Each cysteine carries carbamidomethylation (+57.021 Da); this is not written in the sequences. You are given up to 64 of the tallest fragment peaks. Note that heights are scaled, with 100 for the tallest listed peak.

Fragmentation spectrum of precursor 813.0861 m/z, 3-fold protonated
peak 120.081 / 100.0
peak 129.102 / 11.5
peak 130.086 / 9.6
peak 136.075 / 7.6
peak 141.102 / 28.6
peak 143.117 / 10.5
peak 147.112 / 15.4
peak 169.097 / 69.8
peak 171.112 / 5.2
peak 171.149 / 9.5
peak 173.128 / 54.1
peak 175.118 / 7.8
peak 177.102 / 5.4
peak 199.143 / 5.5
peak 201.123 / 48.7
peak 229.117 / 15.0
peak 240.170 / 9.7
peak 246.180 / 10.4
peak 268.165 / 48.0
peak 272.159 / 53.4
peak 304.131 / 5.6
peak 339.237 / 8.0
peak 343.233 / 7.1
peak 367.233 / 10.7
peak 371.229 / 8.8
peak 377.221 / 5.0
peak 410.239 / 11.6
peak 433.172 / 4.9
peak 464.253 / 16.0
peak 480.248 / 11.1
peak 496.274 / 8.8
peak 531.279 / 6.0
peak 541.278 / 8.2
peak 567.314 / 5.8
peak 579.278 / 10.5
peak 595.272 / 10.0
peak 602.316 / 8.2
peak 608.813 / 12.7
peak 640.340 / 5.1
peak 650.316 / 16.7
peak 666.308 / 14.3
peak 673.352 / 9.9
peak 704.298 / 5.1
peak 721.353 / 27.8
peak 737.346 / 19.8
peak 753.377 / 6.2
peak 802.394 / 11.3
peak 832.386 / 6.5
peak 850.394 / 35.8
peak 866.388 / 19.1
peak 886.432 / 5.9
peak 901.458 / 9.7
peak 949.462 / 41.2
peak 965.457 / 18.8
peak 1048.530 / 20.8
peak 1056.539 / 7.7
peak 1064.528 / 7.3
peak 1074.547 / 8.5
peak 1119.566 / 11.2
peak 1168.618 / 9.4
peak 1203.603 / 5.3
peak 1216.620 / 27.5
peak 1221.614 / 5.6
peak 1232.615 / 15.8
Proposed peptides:
1. SIAVGM[+15.9949]VETLGFPAVVEAADSMVK | high, 99%
Monoisotopic mass: 2436.2280 Da
Intensity explained: 78%
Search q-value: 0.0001
Order not shown by the fragments: S1-I2, G5-G11
Interpreted peaks: 147.112 -> y(1) +K, 246.180 -> y(2) +V, 377.221 -> y(3) +M, 464.253 -> y(4) +S, 579.278 -> y(5) +D, 650.316 -> y(6) +A, 721.353 -> y(7) +A, 850.394 -> y(8) +E, 949.462 -> y(9) +V, 1048.530 -> y(10) +V, 1119.566 -> y(11) +A, 1216.620 -> y(12) +P, 608.813 -> y(12)^2+, 201.123 -> b(2) +SI, 272.159 -> b(3) +A, 371.229 -> b(4) +V, 1074.547 -> b(11), 1221.614 -> b(12) +F, 129.102 -> y(1)-H2O, 130.086 -> y(1)-NH3, 832.386 -> y(8)-H2O, 410.239 -> b(5)-H2O, 886.432 -> b(9)-H2O, 1056.539 -> b(11)-H2O, 1203.603 -> b(12)-H2O, 173.128 -> a(2), 343.233 -> a(4), 141.102 -> int. PA-CO, 143.117 -> int. AV-CO, 169.097 -> int. PA, 171.112 -> int. AV, 171.149 -> int. VV-CO, 199.143 -> int. VV, 229.117 -> int. VE, 268.165 -> int. PAV, 304.131 -> int. VGM[+15.9949], 367.233 -> int. PAVV, 433.172 -> int. GM[+15.9949]VE, 496.274 -> int. PAVVE, 567.314 -> int. PAVVEA, 120.081 -> F immonium

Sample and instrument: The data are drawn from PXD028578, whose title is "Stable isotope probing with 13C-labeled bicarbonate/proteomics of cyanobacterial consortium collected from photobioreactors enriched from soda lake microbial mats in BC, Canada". Experimental condition: organism: cyanobacterial consortium (Candidatus Phormidium alkaliphilum with heterotrophic bacteria); material: cell pellet; treatment: 13C-bicarbonate (2% 13C); setting: stirred photobioreactor, 16:8 h light:dark. Digestion protease: trypsin. The instrument was Q Exactive, and the fragmentation method was HCD.